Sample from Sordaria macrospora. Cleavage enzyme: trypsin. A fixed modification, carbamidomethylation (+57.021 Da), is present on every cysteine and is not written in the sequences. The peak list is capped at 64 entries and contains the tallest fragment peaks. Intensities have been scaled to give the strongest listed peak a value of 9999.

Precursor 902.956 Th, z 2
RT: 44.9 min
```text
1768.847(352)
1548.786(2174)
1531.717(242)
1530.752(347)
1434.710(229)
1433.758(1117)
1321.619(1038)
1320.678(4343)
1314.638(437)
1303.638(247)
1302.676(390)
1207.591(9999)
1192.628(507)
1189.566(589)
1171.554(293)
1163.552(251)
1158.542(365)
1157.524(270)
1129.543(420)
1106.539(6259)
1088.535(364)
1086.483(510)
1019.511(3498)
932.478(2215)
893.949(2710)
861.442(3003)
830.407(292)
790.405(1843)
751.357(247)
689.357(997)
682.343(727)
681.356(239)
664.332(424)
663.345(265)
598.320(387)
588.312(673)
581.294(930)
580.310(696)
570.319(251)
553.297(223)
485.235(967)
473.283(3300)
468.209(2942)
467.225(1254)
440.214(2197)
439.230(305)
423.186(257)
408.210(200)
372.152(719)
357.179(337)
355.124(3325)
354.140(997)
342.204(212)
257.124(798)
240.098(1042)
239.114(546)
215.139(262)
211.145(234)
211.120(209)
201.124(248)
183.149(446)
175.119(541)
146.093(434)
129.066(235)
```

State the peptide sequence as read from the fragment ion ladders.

The uncharged mass of the precursor at m/z 902.956 (2+) is 1803.897 Da.

The y ions, taken from the C-terminus, build up from water plus a proton (19.018):
y1 175.119: +156.101 = R
y ion 473.283: +298.164 = a gap, left open
y ion 588.312: +115.029 = a gap consistent with D
y ion 689.357: +101.045 = T
y ion 790.405: +101.048 = T
y ion 861.442: +71.037 = A
y ion 932.478: +71.036 = A
y ion 1019.511: +87.033 = S
y ion 1106.539: +87.028 = S
y ion 1207.591: +101.052 = T
y ion 1320.678: +113.087 = L/I
y ion 1433.758: +113.080 = L/I
y ion 1548.786: +115.028 = D
Last y -> MH+ (whole peptide): 256.12 = a gap consistent with Q + Q

For the b series, read from the N-terminus and start from a proton (1.007):
b2 257.124: +256.117 = a gap consistent with Q + Q
b3 372.152: +115.028 = D
b4 485.235: +113.083 = L/I
b5 598.320: +113.085 = L/I

Together the steps give (256.117 Da)DLLTSSAATT(115.029 Da)(298.164 Da)R, with each open stretch written as its mass. Any L could be I.

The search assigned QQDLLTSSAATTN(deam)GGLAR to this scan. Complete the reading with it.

Gap 256.117 -> QQ (256.117)
Gap 115.029 -> N(deam) (115.027)
Gap 298.164 -> GGLA (298.164)
The whole peptide comes to 1803.896 Da, against 1803.897 measured.

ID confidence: 99%
Marked peaks:
- y1, 175.119
- y5, 473.283
- y6, 588.312
- y7, 689.357
- y8, 790.405
- y9, 861.442
- y10, 932.478
- y11, 1019.511
- y12, 1106.539
- y13, 1207.591
- y14, 1320.678
- y15, 1433.758
- y16, 1548.786
- b2, 257.124
- b3, 372.152
- b4, 485.235
- b5, 598.320
- y12-H2O, 1088.535
- y14-H2O, 1302.676
- y14-NH3, 1303.638
- y17-NH3²⁺, 830.407
- b2-H2O, 239.114
- b2-NH3, 240.098
- b3-H2O, 354.140
- b3-NH3, 355.124
- b4-H2O, 467.225
- b4-NH3, 468.209
- b5-H2O, 580.310
- b5-NH3, 581.294
- b6-H2O, 681.356
- b6-NH3, 682.343
- precursor-H2O²⁺, 893.949
- LT internal, 215.139
- DLL internal, 342.204
- QDL internal, 357.179